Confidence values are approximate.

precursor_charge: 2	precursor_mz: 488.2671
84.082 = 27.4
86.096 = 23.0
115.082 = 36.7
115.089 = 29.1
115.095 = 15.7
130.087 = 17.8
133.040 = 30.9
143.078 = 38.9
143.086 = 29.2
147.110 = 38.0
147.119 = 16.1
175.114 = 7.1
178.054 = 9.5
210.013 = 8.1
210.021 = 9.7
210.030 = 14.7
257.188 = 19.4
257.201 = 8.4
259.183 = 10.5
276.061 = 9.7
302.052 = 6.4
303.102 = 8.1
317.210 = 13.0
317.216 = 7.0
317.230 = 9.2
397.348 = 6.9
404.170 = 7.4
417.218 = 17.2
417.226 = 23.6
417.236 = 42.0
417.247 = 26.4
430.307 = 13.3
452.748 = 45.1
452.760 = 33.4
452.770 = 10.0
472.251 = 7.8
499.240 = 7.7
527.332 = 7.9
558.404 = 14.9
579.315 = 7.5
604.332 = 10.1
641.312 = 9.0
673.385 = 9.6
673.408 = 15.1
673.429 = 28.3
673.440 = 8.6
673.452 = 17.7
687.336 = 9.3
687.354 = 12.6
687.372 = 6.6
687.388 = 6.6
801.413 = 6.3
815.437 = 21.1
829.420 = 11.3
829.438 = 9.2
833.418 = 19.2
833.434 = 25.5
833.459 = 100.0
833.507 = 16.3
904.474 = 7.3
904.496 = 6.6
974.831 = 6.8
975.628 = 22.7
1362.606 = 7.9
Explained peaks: 147.110 = y1, 317.216 = y3, 430.307 = y4, 558.404 = y5, 673.429 = y6, 833.459 = y7, 417.236 = y7++, 904.496 = y8, 452.748 = y8++, 829.420 = b8, 130.087 = y1-NH3, 815.437 = y7-H2O, 641.312 = b6-H2O, 84.082 = Imm-K-NH3, 86.096 = Imm-L/I
Putative IDs: {"AAC[+57.0215]DKIGLK": 0.99}
Modifications: carbamidomethylation on C3 | Formula: C41H74N12O13S | Matched intensity: 37% | Backbone bonds with an ion: 7 of 8 | Neutral mass: 974.520 Da | Residues whose order the peaks leave open: G7-L8

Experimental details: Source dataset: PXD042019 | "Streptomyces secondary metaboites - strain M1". The sample was obtained from Streptomyces globisporus. Sample conditions: strain: M1 (rhizosphere isolate); material: mycelium (intracellular proteins); time: 3 days; extract: tryptic/Lys-C peptides of TCA-precipitated protein. enzyme=trypsin. Data acquired on TripleTOF 5600.